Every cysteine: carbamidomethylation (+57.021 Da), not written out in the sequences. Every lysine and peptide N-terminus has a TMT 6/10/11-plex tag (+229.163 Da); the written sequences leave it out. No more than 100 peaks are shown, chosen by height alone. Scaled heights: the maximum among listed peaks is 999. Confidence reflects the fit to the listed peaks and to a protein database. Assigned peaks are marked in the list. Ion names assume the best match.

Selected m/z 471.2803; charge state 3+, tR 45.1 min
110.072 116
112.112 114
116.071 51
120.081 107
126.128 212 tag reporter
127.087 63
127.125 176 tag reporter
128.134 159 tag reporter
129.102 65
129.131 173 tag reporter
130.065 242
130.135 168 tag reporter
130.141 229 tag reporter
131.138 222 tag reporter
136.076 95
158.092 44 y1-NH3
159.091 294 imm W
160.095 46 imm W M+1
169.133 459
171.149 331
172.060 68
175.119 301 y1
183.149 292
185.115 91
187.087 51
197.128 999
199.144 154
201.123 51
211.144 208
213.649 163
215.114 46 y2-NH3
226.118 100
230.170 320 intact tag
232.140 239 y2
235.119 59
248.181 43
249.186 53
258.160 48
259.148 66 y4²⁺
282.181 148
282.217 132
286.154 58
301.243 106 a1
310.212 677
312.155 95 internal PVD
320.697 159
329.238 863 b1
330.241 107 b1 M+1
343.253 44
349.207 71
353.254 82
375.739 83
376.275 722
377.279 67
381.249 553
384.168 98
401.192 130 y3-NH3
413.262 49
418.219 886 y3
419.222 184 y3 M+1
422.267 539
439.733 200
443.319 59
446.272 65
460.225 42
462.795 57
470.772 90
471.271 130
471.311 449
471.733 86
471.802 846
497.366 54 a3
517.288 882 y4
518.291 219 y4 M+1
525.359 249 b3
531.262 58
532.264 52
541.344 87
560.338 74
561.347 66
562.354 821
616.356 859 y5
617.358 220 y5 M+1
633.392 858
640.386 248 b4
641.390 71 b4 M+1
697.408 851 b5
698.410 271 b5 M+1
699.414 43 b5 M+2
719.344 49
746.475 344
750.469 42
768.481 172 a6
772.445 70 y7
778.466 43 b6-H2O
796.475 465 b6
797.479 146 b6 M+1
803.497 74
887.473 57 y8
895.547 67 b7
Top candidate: VPVDGVVVWGR
Assignment confidence: 99%
Runners-up: nothing close
Elemental formula: C63[13C]4H107N16[15N]O16
Calculated mass: 1410.8186 Da
Precursor error: +0.3 ppm
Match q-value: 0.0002

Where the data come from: The sample analysed here came from Oceanidesulfovibrio marinus. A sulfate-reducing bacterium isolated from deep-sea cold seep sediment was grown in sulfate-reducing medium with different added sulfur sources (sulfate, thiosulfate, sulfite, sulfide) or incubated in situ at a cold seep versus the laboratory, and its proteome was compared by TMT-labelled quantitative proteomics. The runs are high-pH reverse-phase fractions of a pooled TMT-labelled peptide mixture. Conditions of this sample: run type: fraction series; strain: CS1; material: cells. The peptides come from proteins digested with trypsin. Instrument used: Q Exactive Plus. Fragmentation used: HCD.